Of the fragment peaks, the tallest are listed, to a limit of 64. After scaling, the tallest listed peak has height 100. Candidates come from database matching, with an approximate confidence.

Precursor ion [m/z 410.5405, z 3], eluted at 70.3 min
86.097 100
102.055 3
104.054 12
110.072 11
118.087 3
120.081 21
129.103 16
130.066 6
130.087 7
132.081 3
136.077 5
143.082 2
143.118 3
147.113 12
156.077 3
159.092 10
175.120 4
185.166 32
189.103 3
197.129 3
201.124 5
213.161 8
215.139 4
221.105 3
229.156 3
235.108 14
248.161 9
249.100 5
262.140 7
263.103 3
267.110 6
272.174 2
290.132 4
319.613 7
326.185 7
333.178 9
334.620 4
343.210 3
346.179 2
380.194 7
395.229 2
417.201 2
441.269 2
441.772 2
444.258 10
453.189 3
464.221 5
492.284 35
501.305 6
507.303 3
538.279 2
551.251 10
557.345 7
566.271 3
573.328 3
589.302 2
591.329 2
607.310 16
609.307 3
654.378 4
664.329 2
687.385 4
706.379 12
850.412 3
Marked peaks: 86.097 imm. L/I, 102.055 imm. E, 104.054 imm. M, 110.072 imm. H, 129.103 y_1-H2O, 130.087 y_1-NH3, 147.113 y_1, 159.092 imm. W, 215.139 a_2, 262.140 y_2, 333.178 y_3, 380.194 b_3, 417.201 y_7-NH3++, 453.189 internal EHW, 464.221 y_4, 538.279 a_4, 551.251 y_5, 566.271 b_4, 664.329 y_6, 850.412 y_7
Potential peptides:
1. LEHWLSMADK | very high
Elemental formula: C55H84N14O16S
Calculated mass: 1228.5910 Da
Matched intensity: 44%
Cleavages seen: 7 of 9
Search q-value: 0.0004
Measured neutral mass: 1228.600 Da
Termini: one end was not made by the enzyme

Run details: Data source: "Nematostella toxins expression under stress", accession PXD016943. The biological material was derived from Nematostella vectensis. Recorded for this sample: material: whole polyps (3 females pooled); strain: North Carolina population; treatment: control (20 °C, normal conditions). The proteins underwent trypsin digestion. MS/MS on Q Exactive, fragmentation by HCD.